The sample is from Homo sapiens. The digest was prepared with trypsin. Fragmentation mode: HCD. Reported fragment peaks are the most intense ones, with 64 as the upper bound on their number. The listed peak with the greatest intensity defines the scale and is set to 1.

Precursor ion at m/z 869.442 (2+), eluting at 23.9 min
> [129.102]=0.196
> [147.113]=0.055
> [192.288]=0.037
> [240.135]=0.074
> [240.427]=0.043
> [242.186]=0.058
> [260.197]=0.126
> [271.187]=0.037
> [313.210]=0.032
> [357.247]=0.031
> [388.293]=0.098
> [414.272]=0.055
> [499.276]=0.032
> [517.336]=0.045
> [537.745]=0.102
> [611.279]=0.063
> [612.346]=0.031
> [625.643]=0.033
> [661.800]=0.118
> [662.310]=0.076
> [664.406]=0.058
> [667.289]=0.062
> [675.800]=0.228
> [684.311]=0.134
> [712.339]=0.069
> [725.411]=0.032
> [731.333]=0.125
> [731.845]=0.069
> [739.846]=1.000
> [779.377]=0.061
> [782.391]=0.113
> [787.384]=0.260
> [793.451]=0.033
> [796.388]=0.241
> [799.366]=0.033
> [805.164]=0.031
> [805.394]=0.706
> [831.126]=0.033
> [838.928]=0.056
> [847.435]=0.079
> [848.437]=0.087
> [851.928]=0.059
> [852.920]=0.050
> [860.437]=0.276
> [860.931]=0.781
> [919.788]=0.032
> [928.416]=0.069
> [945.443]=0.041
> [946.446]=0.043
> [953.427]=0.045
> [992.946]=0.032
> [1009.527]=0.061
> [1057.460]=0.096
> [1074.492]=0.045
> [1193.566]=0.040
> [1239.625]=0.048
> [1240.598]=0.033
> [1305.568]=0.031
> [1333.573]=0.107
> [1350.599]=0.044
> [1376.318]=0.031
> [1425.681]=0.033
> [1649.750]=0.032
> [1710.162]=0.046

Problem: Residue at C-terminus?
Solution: Lysine (K).

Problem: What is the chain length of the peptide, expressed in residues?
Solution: Number of residues: 14.

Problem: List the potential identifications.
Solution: RRGETESEEFEKLK - confident

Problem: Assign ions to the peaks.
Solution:
129.102  y1-H2O
147.113  y1
242.186  y2-H2O
260.197  y2
313.210  b2
388.293  y3
499.276  b4
517.336  y4
537.745  b9^2+
611.279  b10^2+
664.406  y5
667.289  b11-NH3^2+
675.800  b11^2+
712.339  b6-NH3
731.333  b12-NH3^2+
739.846  b12^2+
782.391  y13-H2O^2+
787.384  b13-H2O^2+
793.451  y6
796.388  b13^2+
799.366  b7-NH3
860.437  p-H2O^2+
860.931  p-NH3^2+
928.416  b8-NH3
945.443  b8
946.446  b8 M+1
1009.527  y8
1057.460  b9-NH3
1074.492  b9
1239.625  y10
1333.573  b11-NH3
1350.599  b11
1425.681  y12

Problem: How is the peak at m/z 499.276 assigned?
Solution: You are looking at b4 at m/z 499.276, which corresponds to the first 4 residues (RRGE), charge 1+.

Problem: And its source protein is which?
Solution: Caldesmon (CALD1, Q05682), residues 542 to 555.